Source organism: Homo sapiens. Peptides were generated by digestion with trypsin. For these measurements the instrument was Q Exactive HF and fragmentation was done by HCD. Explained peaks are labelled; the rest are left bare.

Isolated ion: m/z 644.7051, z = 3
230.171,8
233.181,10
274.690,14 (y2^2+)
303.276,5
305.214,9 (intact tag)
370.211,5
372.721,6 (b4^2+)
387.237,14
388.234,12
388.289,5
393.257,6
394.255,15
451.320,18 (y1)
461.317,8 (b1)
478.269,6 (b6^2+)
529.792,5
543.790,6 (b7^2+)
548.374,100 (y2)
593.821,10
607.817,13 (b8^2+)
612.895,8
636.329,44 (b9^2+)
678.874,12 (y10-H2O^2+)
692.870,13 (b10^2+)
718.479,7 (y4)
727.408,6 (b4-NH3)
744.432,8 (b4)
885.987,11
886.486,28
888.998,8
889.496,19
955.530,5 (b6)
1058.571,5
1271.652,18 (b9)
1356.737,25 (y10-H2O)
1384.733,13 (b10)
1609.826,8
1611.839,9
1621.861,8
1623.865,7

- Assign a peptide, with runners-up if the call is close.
  1. [TMTpro]-RPGEPNMQGIPK[TMTpro], secure

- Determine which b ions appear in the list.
  b1, b4, b6, b7, b8, b9 and b10.

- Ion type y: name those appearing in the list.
  y1, y2 and y4.

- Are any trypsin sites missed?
  None.